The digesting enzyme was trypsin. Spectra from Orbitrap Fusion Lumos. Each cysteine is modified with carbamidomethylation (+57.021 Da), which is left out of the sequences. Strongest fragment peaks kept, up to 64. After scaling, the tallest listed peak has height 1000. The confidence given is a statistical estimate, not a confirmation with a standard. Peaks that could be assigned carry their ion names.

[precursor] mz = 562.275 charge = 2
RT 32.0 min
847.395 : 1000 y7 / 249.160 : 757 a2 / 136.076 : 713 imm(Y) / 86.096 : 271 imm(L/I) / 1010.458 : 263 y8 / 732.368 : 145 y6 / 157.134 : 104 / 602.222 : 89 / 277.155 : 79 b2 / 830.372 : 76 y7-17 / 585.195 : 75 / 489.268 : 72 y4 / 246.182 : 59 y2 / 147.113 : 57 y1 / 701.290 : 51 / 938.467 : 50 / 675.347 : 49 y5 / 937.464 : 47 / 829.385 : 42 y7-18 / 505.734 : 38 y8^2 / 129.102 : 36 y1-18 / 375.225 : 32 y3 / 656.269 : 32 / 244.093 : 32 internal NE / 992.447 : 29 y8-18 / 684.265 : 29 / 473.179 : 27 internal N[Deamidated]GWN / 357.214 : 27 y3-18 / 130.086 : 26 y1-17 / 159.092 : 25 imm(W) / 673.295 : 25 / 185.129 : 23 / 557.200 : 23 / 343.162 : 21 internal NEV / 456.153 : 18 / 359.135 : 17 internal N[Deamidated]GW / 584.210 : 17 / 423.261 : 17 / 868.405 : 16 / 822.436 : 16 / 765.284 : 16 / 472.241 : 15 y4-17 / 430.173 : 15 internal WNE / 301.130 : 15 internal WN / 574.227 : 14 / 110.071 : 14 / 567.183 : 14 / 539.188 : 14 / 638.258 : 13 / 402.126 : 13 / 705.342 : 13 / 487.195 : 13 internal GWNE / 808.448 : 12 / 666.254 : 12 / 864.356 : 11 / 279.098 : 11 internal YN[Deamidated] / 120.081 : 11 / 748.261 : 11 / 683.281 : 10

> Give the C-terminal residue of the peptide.
That is lysine (K).

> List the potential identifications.
1) LYN[Deamidated]GWNEVK, 0.99

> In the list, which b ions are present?
b2.

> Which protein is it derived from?
Secretion protein (CTM53_06745, A0AAJ3RT95), residues 99 to 107 (shared; other genes: 13).

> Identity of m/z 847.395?
The ion at m/z 847.395 is y7, corresponding to the last 7 residues (NGWNEVK), charge 1+.